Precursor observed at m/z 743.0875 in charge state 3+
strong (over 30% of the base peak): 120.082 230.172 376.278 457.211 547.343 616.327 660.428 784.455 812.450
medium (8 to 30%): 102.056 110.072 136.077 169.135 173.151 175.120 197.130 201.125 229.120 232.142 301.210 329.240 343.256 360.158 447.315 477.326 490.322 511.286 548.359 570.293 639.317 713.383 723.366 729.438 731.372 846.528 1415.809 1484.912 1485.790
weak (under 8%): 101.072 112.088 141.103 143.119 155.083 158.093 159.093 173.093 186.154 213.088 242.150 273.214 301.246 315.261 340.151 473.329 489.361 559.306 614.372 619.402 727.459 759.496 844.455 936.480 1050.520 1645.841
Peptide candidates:
* [+229.1629]-GNASGPVPPFDLSVLGNK[+229.1629] (0.99)
Monoisotopic mass: 2226.2414 Da
Share of listed intensity explained: 56%
Protein: Quinone oxidoreductase (H16_A0933, Q0KD42)
Species: Cupriavidus necator
Ions assigned: [(120.082, "imm(F)"), (230.172, "intact tag"), (360.158, "PFD internal"), (376.278, "y1"), (457.211, "PPFD internal"), (490.322, "y2"), (547.343, "y3"), (559.306, "b4"), (570.293, "PPFDL internal"), (616.327, "b5"), (660.428, "y4"), (713.383, "b6"), (759.496, "y5"), (784.455, "a7"), (812.450, "b7"), (846.528, "y6"), (1415.809, "y11")]

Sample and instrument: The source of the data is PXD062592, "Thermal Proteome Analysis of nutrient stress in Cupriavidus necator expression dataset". Taxonomy: Cupriavidus necator H16. Sample details: strain: H16; material: cells. Protease used: trypsin. The instrument was Q Exactive. Note that fragments of known charge are reported as if singly charged.